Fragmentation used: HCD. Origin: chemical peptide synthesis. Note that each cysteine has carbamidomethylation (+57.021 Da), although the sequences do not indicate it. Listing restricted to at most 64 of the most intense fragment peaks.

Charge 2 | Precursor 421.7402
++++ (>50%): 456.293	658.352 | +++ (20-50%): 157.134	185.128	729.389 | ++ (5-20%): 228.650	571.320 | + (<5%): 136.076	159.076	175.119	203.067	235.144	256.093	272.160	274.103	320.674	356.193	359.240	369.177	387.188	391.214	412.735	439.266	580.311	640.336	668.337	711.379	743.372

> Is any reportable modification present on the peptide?
No, nothing to report.

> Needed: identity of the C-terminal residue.
That is arginine (R).

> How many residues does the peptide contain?
Peptide length = 8 residues.

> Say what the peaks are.
mz,ion
175.119,y1 +R
359.240,y3 +AL
456.293,y4 +P
228.650,y4++
571.320,y5 +D
658.352,y6 +S
729.389,y7 +A
185.128,b2 +LA
272.160,b3 +S
387.188,b4 +D
439.266,y4-NH3
640.336,y6-H2O
320.674,y6-H2O++
711.379,y7-H2O
356.193,y7-H2O++
369.177,b4-H2O
157.134,a2
412.735,precursor-H2O++
159.076,int(AS)
203.067,int(SD)
256.093,int(ASD-H2O)
274.103,int(ASD)

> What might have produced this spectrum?
LASDPALR, 99%

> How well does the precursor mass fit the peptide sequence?
The calculated m/z is 421.7402, so the error is +0.1 ppm.

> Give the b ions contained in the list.
b2, b3 and b4.

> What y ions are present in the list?
y1, y3, y4, y5, y6 and y7.